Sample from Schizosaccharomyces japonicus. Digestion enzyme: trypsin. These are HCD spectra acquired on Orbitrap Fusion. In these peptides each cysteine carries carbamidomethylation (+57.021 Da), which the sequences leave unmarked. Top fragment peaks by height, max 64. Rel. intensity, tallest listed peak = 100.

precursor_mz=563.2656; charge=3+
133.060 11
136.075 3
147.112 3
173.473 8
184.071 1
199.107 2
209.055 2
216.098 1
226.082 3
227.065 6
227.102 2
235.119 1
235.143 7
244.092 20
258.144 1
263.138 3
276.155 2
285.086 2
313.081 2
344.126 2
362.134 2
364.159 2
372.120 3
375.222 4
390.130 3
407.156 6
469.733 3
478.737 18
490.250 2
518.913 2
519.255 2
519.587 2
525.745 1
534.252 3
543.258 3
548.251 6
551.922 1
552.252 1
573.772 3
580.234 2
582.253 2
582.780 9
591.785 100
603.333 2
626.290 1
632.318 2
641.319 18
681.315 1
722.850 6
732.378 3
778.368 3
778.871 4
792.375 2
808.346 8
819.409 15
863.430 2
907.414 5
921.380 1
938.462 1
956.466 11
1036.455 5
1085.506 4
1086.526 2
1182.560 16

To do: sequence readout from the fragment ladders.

For precursor m/z 563.2656 and charge 3+: neutral mass 1686.775 Da.

y series, reading in from the C-terminus, initial value water plus a proton (19.018):
y1 147.112: +128.094 = K
y2 276.155: +129.043 = E
y3 375.222: +99.067 = V
y4 490.250: +115.028 = D
y5 603.333: +113.083 = L/I
y6 732.378: +129.045 = E
y7 819.409: +87.031 = S
y8 956.466: +137.057 = H
y9 1085.506: +129.040 = E
y10 1182.560: +97.054 = P
Subtract the last y ion from the whole peptide (MH+): 505.22 = an unresolved gap

b ions: N-terminus first, starting mass one proton (1.007):
b2 244.092: +243.085 = perhaps D + Q, or E + N, or G + W (order unknown)
b3 407.156: +163.064 = Y

Across the two ladders, b 407.156 to the complement of y 1182.560: 99.07 = V

Partial sequence: [243.085]YVPEHSELDVEK. L = Leu or Ile.

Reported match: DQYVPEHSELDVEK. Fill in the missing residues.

243.085 = DQ (calculated 243.086)
Peptide mass: 1686.774 Da (calculated).

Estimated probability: 0.99
Assignments: 591.785 is y10^2, 244.092 is b2, 478.737 is y8^2, 641.319 is y11^2, 1182.560 is y10, 819.409 is y7, 956.466 is y8, 582.780 is y10-H2O^2, 235.143 is int(YV-CO), 722.850 is y12^2, 407.156 is b3, 227.065 is b2-NH3, 778.871 is y13-NH3^2 13C, 375.222 is y3, 1085.506 is y9, 390.130 is b3-NH3, 136.075 is immonium Y, 778.368 is y13-NH3^2, 543.258 is y9^2, 226.082 is b2-H2O, 147.112 is y1, 469.733 is y8-H2O^2, 732.378 is y6, 534.252 is y9-H2O^2, 263.138 is int(YV), 227.102 is int(PE), 364.159 is int(PEH), 199.107 is int(PE-CO), 276.155 is y2, 603.333 is y5, 632.318 is y11-H2O^2, 580.234 is int(PEHSE), 490.250 is y4, 938.462 is y8-H2O, 258.144 is y2-H2O, 216.098 is a2